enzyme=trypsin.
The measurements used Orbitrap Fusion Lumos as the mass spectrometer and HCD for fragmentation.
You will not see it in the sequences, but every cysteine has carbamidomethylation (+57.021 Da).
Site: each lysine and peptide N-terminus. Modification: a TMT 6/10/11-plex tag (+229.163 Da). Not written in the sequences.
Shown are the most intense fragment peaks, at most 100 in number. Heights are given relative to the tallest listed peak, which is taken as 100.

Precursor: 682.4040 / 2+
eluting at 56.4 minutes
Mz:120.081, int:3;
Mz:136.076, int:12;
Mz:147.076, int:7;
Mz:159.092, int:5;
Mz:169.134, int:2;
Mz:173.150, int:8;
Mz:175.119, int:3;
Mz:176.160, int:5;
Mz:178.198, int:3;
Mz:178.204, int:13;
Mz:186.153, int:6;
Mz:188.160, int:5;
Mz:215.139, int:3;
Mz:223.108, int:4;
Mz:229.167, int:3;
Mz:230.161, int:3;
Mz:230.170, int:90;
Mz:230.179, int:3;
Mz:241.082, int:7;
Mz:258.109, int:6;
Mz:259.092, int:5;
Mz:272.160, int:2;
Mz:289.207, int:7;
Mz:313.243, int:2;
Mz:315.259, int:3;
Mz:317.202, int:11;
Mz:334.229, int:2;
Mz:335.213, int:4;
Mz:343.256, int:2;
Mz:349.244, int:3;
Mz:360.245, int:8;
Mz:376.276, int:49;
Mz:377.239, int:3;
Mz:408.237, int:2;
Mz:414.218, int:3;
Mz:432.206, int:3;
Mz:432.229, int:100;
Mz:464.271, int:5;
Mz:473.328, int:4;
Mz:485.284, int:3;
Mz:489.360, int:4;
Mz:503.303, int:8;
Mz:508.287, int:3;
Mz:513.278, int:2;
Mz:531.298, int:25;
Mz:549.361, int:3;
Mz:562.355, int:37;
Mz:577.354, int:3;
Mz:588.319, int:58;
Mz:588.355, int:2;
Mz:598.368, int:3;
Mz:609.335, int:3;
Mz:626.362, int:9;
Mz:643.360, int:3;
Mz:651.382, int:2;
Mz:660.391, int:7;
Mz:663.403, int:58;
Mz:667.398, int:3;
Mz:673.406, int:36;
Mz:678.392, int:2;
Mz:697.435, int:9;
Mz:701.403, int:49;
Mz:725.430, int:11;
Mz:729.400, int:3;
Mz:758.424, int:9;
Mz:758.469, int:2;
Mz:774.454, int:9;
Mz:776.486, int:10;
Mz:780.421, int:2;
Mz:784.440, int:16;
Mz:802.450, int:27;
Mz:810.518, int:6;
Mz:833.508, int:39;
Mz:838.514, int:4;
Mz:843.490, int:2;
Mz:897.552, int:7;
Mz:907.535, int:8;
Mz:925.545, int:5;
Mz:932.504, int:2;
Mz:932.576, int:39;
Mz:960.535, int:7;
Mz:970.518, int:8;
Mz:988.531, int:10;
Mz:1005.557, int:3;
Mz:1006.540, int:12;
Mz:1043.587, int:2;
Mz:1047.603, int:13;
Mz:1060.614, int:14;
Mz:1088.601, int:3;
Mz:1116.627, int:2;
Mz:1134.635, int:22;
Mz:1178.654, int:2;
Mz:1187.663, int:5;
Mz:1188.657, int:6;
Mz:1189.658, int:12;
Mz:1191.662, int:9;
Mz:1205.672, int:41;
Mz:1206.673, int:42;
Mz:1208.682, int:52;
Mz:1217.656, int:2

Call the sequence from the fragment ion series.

With a charge of 2+, the precursor at m/z 682.4040 amounts to 1362.793 Da as a neutral molecule.

Take water plus a proton (19.018) as the start and read the y series from the C-terminus:
y1 376.276: +357.258 = K(+229.16)
y2 562.355: +186.079 = W
y3 663.403: +101.048 = T
y4 776.486: +113.083 = L/I
y5 833.508: +57.022 = G
y6 932.576: +99.068 = V
y7 1047.603: +115.027 = D
The last y ion falls 316.20 short of MH+, which corresponds to S with the terminal +229.16

b fragments, read from the N-terminus, starting with one proton (1.007):
b1 317.202: +316.195 = S with the terminal +229.16
b2 432.229: +115.027 = D
b3 531.298: +99.069 = V
b4 588.319: +57.021 = G
b5 701.403: +113.084 = L/I
b6 802.450: +101.047 = T
b7 988.531: +186.081 = W
Going from the last b ion to the whole peptide (MH+ minus water): 357.26 = K(+229.16)

The matched sequence, SDVGITWK, has a theoretical mass of 1362.791 Da. The steps do not tell L from I, so the letters chosen there are not shown by the ladders.

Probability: 0.99
Annotated peaks: {"159.092": "imm(W)", "215.139": "internal IT", "230.170": "intact tag", "272.160": "internal GIT", "289.207": "a1", "317.202": "b1", "376.276": "y1", "414.218": "b2-H2O", "432.229": "b2", "503.303": "a3", "531.298": "b3", "562.355": "y2", "588.319": "b4", "663.403": "y3", "673.406": "a5", "701.403": "b5", "758.469": "y4-H2O", "774.454": "a6", "776.486": "y4", "784.440": "b6-H2O", "802.450": "b6", "833.508": "y5", "932.576": "y6", "960.535": "a7", "970.518": "b7-H2O", "988.531": "b7", "1047.603": "y7"}